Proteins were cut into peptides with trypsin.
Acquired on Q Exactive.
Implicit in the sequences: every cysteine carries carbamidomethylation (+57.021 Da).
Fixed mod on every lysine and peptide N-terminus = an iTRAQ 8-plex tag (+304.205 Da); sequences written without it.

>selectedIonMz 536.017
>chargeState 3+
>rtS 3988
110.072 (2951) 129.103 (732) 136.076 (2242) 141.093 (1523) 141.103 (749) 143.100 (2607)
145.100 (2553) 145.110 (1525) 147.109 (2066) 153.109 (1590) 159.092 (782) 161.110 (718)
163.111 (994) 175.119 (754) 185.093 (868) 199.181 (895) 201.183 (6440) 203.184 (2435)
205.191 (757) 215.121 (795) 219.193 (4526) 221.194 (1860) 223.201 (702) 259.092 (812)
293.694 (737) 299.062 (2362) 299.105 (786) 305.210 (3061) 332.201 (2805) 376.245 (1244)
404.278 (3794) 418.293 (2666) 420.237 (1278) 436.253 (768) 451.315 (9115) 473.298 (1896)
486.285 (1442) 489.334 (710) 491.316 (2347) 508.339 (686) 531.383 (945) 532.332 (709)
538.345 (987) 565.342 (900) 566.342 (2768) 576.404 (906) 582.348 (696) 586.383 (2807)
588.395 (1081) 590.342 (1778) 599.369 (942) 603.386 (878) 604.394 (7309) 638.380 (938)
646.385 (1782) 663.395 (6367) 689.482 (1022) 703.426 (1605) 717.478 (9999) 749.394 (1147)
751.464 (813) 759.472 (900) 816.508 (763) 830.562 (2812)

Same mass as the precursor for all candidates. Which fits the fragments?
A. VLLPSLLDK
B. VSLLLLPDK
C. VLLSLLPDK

The answer is B. b and y ions that find a matching peak: 3 for A, 9 for B and 7 for C.

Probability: 0.99
Annotated peaks: 451.315 = y1, 566.342 = y2, 663.395 = y3, 332.201 = y3++, 404.278 = b1, 491.316 = b2, 604.394 = b3, 717.478 = b4, 830.562 = b5, 473.298 = b2-H2O, 586.383 = b3-H2O, 576.404 = a3, 689.482 = a4, 305.210 = intact tag